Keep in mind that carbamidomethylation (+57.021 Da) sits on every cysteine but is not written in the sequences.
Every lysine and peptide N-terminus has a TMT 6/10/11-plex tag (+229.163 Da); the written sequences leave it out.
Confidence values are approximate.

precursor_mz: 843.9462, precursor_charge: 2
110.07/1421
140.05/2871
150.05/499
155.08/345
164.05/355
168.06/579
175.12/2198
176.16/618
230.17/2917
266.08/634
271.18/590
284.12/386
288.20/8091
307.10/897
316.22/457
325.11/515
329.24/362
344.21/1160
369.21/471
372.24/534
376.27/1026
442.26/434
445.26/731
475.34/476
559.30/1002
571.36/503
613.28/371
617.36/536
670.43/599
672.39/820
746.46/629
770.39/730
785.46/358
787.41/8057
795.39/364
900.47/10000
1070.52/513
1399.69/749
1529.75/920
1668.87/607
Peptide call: NTNLDPGELTDLR
Certainty: 99%
Also possible: none close
Calculated mass: 1685.8787 Da; Bond coverage: 8 of 12; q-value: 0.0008
Fragment assignments:
mz,ion
175.12,y1 +R
288.20,y2 +L
617.36,y5 +LTD
900.47,y8 +PGE
344.21,b1 +N
445.26,b2 +T
559.30,b3 +N
672.39,b4 +L
787.41,b5 +D
1070.52,b8 +PGE
1399.69,b11 +LTD
271.18,y2-NH3
770.39,b5-NH3
316.22,a1
155.08,internal PG
284.12,internal PGE
613.28,internal PGELTD
230.17,intact tag

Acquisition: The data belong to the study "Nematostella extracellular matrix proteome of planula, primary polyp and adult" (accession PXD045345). Organism: Nematostella vectensis. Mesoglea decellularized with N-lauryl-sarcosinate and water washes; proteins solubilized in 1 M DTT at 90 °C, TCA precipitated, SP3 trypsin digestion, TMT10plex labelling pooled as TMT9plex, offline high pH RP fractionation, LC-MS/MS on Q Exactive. Proteins were digested with trypsin. Note that the instrument was Q Exactive.